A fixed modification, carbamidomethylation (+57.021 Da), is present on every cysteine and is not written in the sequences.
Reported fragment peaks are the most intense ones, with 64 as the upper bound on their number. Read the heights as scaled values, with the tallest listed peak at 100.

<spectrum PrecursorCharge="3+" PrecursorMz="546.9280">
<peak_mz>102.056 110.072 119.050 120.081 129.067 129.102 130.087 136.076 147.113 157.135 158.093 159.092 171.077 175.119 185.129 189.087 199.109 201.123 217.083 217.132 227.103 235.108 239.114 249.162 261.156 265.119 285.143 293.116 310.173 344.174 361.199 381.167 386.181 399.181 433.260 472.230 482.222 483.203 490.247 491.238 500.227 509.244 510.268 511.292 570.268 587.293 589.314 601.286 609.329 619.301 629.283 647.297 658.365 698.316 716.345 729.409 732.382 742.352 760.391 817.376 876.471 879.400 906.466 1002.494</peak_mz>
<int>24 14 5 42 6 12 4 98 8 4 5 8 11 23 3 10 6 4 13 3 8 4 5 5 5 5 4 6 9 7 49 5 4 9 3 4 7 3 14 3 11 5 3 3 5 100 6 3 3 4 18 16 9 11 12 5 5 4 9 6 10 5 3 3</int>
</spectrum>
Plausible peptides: {"NFHTFLYEPEWR": "99%"}
Modifications: none; Molecular formula: C79H103N19O20; Matched intensity: 76%; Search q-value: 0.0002; Protein: Squalene synthase (Fdft1, Q02769); Protein positions: 99-110; Observed mass: 1637.762 Da
Fragment ions: 102.056 is E immonium, 110.072 is H immonium, 120.081 is F immonium, 136.076 is Y immonium, 158.093 is y1-NH3, 159.092 is W immonium, 175.119 is y1, 199.109 is internal EP-CO, 227.103 is internal EP, 239.114 is internal HT, 265.119 is internal YE-CO, 285.143 is y4-H2O^2+, 293.116 is internal YE, 344.174 is y2-NH3, 361.199 is y2, 381.167 is b3-H2O, 386.181 is internal FHT, 399.181 is b3, 472.230 is y3-H2O, 482.222 is b4-H2O, 483.203 is b4-NH3, 490.247 is y3, 500.227 is b4, 570.268 is y4-NH3, 587.293 is y4, 619.301 is a5, 629.283 is b5-H2O, 647.297 is b5, 698.316 is y5-H2O, 716.345 is y5, 732.382 is a6, 760.391 is b6, 879.400 is y6

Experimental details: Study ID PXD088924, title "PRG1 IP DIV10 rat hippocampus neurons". Sample origin: Rattus norvegicus. Sample details: material: primary hippocampal neurons, immunoprecipitate; time: 10 days in vitro. The enzyme used for digestion was trypsin. Instrument = Q Exactive HF-X. Peaks come from MaxQuant's processed lists, in which most multiply charged fragments are given as 1+.